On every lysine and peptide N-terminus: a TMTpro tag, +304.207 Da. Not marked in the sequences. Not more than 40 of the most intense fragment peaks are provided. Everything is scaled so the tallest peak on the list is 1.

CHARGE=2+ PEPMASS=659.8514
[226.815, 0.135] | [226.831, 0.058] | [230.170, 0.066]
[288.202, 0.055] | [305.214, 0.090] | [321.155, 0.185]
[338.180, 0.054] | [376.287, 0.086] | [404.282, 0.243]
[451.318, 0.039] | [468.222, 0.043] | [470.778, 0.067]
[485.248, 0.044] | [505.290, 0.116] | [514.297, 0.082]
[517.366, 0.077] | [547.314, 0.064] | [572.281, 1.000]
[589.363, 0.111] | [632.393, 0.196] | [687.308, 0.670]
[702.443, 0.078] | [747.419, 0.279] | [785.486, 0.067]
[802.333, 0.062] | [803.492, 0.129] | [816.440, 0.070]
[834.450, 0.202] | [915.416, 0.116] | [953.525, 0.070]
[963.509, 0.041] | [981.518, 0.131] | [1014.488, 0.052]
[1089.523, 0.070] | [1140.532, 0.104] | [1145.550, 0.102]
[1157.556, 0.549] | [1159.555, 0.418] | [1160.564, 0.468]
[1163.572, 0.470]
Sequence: VIDDSFYR (prob. 99%)
Modifications: only the fixed ones
Elemental formula: C54[13C]7H92N12[15N]2O18
Calculated monoisotopic mass: 1317.6890 Da
Precursor mass error: -0.5 ppm
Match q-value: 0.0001
Observed mass: 1317.688 Da
Labelled peaks:
- tag ion, 305.214
- y2-NH3, 321.155
- y2, 338.180
- a1, 376.287
- b1, 404.282
- y3-NH3, 468.222
- y3, 485.248
- b2, 517.366
- y4, 572.281
- b3, 632.393
- y5, 687.308
- b4, 747.419
- y6, 802.333
- b5-H2O, 816.440
- b5, 834.450
- y7, 915.416
- a6, 953.525
- b6-H2O, 963.509
- b6, 981.518

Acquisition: Origin (species): Bdellovibrio bacteriovorus HD100. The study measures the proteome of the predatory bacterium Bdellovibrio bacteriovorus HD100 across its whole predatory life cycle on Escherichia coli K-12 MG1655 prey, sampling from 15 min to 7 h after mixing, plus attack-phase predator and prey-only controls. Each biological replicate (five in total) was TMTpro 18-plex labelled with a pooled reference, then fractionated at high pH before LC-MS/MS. Sample details: strain: HD100 and K-12 MG1655; material: cell pellet; genotype: wild type; medium: Ca/HEPES buffer. Protease for the digest: trypsin. The instrument was Orbitrap Fusion Lumos.